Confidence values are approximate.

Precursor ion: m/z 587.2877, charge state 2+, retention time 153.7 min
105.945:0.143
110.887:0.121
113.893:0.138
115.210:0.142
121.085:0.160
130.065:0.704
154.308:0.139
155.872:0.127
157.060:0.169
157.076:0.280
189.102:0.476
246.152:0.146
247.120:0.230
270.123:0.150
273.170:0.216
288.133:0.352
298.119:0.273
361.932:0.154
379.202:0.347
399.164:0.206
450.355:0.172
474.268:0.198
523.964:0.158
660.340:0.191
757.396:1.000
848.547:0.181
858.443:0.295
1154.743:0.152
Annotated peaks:
| m/z | ion |
|---|---|
| 246.15 | y2+ +AR |
| 474.27 | y4+ +DI |
| 660.34 | y5+ +W |
| 757.40 | y6+ +P |
| 379.20 | y6++ |
| 858.44 | y7+ +T |
| 298.12 | b2-H2O+ |
| 399.16 | b3-H2O+ |
| 288.13 | a2+ |
Rank 1: EWTPWDIAR
Match probability: 99%
Next best: -
Modified residues: none | Molecular formula: C55H76N14O15 | Monoisotopic mass: 1172.5615 Da | Mass error: -0.5 ppm | Explained intensity: 43% | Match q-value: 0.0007 | Organism: Physcomitrium patens | Measured neutral mass: 1172.561 Da

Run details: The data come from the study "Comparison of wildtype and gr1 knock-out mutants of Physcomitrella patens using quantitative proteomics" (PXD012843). Sample species: Physcomitrium patens. Recorded for this sample: material: protonema; treatment: low light; mixed genotypes: wild type background (plastid roGFP2 sensor line) and gr1 knockout. The proteins underwent trypsin digestion. Measured on Q Exactive (HCD).